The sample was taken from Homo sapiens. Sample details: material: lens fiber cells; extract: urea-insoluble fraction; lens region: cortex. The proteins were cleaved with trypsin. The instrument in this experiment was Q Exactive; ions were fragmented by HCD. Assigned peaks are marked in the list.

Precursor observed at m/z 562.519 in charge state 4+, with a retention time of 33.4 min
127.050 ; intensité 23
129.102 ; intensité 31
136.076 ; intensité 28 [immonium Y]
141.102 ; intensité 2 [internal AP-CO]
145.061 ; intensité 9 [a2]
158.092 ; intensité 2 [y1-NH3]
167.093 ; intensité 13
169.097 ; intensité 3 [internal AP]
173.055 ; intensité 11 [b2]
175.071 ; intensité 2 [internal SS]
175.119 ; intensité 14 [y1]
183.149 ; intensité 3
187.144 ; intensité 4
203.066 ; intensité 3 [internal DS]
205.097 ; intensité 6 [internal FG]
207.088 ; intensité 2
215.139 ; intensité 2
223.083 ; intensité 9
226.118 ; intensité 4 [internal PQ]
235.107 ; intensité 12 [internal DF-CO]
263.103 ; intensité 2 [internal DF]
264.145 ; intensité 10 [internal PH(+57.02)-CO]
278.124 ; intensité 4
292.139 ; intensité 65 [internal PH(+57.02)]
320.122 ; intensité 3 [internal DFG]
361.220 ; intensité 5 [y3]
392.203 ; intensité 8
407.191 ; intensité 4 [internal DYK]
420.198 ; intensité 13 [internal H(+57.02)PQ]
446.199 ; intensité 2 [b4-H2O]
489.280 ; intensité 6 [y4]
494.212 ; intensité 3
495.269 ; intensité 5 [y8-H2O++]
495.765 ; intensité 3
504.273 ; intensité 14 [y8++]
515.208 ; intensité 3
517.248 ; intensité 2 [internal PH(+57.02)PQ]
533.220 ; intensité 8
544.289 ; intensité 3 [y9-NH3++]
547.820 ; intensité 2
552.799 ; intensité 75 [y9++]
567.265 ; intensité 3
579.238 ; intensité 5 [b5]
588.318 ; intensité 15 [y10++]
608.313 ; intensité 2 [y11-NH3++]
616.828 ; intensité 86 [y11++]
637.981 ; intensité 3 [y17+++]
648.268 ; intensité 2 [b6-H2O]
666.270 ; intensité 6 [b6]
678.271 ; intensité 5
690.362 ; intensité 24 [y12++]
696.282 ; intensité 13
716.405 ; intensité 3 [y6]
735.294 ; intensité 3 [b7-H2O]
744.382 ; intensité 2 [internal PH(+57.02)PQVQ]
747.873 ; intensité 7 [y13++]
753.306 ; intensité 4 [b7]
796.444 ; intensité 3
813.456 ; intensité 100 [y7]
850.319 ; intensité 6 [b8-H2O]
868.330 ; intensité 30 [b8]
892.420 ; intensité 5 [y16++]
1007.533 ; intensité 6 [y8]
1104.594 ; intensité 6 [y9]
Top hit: GDYKDSSDFGAPH(+57.02)PQVQSVR [90%]
Mods: carbamidomethylation on H13
Calculated monoisotopic mass: 2246.0352 Da
Explained intensity: 81%
Bond coverage: 16 of 19
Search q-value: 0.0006
Protein match: Beta-crystallin B2 (CRYBB2, P43320)
Position in protein: 169-188
Neutral mass: 2246.047 Da